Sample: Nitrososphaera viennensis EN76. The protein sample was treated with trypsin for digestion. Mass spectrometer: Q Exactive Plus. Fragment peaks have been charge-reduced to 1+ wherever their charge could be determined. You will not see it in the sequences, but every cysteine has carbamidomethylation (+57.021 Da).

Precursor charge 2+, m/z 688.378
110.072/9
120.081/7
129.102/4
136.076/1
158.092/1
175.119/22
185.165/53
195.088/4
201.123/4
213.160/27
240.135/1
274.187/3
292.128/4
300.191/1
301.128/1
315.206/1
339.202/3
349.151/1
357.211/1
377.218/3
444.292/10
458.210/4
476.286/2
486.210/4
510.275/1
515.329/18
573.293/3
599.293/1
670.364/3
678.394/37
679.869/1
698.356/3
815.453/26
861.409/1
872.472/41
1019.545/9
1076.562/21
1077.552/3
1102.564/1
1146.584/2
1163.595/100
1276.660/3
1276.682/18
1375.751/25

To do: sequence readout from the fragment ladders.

The precursor is at m/z 688.378, its charge is 2+, and its neutral mass is 1374.741 Da.

The y-ion series, read from the C-terminus, with a start of 19.018 (water plus a proton):
y1 175.119: +156.101 = R
y2 274.187: +99.068 = V
y4 444.292: +170.105 = a gap consistent with A + V, or G + L/I
y5 515.329: +71.037 = A
y6 678.394: +163.065 = Y
y7 815.453: +137.059 = H
y8 872.472: +57.019 = G
y9 1019.545: +147.073 = F
y10 1076.562: +57.017 = G
y11 1163.595: +87.033 = S
y12 1276.682: +113.087 = L/I
Step from the last y ion to MH+: 99.07 = V

From the N-terminus, the b series, with one proton (1.007) as its origin:
b2 213.160: +212.153 = a gap consistent with L/I + V
b3 300.191: +87.031 = S
b4 357.211: +57.020 = G
b ion 698.356: +341.145 = a gap of unknown composition
b ion 1102.564: +404.208 = a gap of unknown composition
Remainder from the last b ion to MH+ minus water: 255.17 = a gap consistent with R + V

Sequence with mass gaps: VLSGFGHYA<170.105>VR. Read L as L or I.

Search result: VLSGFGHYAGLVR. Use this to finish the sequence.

GL weighs 170.106, for the gap of 170.105.
Whole peptide: calculated 1374.741 Da, measured 1374.741.

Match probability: 0.99
Explained peaks: 110.07 imm(H); 120.08 imm(F); 136.08 imm(Y); 158.09 y1-NH3; 175.12 y1; 185.17 a2; 195.09 int GH; 201.12 int LS; 213.16 b2; 274.19 y2; 292.13 int SGF; 300.19 b3; 301.13 int HY; 339.20 b4-H2O; 349.15 int SGFG; 357.21 b4; 444.29 y4; 510.28 y9(2+); 515.33 y5; 573.29 y11-H2O(2+); 670.36 a7; 678.39 y6; 679.87 parent-NH3(2+); 698.36 b7; 815.45 y7; 872.47 y8; 1019.55 y9; 1076.56 y10; 1102.56 b11; 1163.60 y11; 1276.68 y12; 1375.75 parent